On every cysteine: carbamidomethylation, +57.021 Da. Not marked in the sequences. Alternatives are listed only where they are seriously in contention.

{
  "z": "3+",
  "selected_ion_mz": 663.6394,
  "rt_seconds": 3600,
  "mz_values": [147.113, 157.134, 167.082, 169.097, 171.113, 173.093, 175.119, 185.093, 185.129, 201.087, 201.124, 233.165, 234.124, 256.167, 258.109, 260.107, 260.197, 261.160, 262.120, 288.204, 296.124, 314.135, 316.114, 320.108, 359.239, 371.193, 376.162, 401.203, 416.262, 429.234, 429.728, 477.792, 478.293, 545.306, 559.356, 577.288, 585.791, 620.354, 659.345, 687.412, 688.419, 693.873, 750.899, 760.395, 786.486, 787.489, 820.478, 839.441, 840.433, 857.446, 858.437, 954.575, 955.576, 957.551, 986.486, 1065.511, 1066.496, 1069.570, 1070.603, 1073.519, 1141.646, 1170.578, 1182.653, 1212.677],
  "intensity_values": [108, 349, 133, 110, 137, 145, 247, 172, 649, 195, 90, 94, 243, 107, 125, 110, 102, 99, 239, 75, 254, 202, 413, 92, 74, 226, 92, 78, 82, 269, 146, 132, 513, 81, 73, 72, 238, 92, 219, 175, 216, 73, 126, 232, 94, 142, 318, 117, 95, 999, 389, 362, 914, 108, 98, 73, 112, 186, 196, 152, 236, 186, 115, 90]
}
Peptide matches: {"AEDLMMGAPSEPTNEQLR": 0.99}
PTMs: none
Elemental formula: C81H133N23O31S2
Mass error: -0.8 ppm
Share of listed intensity explained: 37%
Order taken from the database: A1-E2, L4-A8
Peaks accounted for: 173.09: a2, 175.12: y1, 201.09: b2, 260.11: MGA internal, 288.20: y2, 296.12: PSE-H2O internal, 314.14: PSE internal, 316.11: b3, 320.11: MMG internal, 371.19: EQL internal, 416.26: y3, 429.23: y7(2+), 545.31: y4, 585.79: y10(2+), 659.35: y5, 760.40: y6, 839.44: y7-H2O, 840.43: y7-NH3, 857.45: y7, 986.49: y8, 1073.52: y9, 1170.58: y10

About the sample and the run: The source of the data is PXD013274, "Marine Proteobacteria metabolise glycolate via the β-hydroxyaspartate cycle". This one is from Paracoccus denitrificans PD1222. Mid-exponential cells in minimal medium with succinate or glycolate; SDS lysis with heat and sonication, TCEP reduction, iodoacetamide alkylation, SP3 cleanup, trypsin digestion, C18 desalting; LC-MS/MS on Q Exactive. Sample details: strain: PD1222; material: cells; time: mid-exponential phase; extract: SDS lysate, tryptic peptides (SP3). Digest: trypsin. The measurements were made on Q Exactive.